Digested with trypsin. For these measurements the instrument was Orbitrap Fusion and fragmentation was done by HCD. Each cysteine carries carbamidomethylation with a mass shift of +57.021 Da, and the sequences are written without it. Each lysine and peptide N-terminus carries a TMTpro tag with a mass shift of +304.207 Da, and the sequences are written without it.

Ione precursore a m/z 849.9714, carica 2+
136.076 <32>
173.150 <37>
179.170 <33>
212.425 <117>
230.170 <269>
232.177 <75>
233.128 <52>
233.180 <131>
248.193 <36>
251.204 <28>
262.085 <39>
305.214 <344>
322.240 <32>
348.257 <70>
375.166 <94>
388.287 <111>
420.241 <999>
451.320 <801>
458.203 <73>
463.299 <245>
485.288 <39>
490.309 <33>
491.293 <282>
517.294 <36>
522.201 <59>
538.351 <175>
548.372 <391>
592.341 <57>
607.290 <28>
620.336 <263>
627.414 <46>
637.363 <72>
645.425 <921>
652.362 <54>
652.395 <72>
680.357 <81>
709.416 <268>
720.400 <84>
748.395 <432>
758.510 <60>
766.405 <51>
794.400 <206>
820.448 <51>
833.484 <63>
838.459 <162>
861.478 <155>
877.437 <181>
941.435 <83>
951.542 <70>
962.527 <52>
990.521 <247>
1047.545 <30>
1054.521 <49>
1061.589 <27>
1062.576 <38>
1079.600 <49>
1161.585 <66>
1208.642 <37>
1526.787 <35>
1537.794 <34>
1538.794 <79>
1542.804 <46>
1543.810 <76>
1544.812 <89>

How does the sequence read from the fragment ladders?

Given a precursor m/z of 849.9714 and a charge of 2+, the neutral mass equals 1697.928 Da.

y series, read from the C-terminus, starting from water plus a proton (19.018):
y1 451.320: +432.302 = K(+304.21)
y2 538.351: +87.031 = S
y3 652.395: +114.044 = N
y4 709.416: +57.021 = G
y5 838.459: +129.043 = E
y6 951.542: +113.083 = L/I
y7 1079.600: +128.058 = Q
y8 1208.642: +129.042 = E
Between the last y ion and the whole peptide (MH+): 490.29 = W with the terminal +304.21

b series, N-terminal end first, starting from the mass of a proton (1.007):
b1 491.293: +490.286 = W with the terminal +304.21
b2 620.336: +129.043 = E
b3 748.395: +128.059 = Q
b4 861.478: +113.083 = L/I
b5 990.521: +129.043 = E
b6 1047.545: +57.024 = G
b7 1161.585: +114.040 = N
From the final b ion to the whole peptide (MH+ minus water): 519.34 = a gap (could be K(+304.21) + S, in either order)

Answer: the peptide is WEQIEGNSK, with calculated mass 1697.923 Da. The ladders do not distinguish L from I.

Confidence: very strong
Labelled peaks: cleaved tag at 305.214; y1 at 451.320; a1 at 463.299; b1 at 491.293; y2 at 538.351; a2 at 592.341; b2 at 620.336; y3 at 652.395; y4 at 709.416; a3 at 720.400; b3 at 748.395; y5-H2O at 820.448; a4 at 833.484; y5 at 838.459; b4 at 861.478; y6 at 951.542; a5 at 962.527; b5 at 990.521; b6 at 1047.545; y7-H2O at 1061.589; y7-NH3 at 1062.576; y7 at 1079.600; b7 at 1161.585; y8 at 1208.642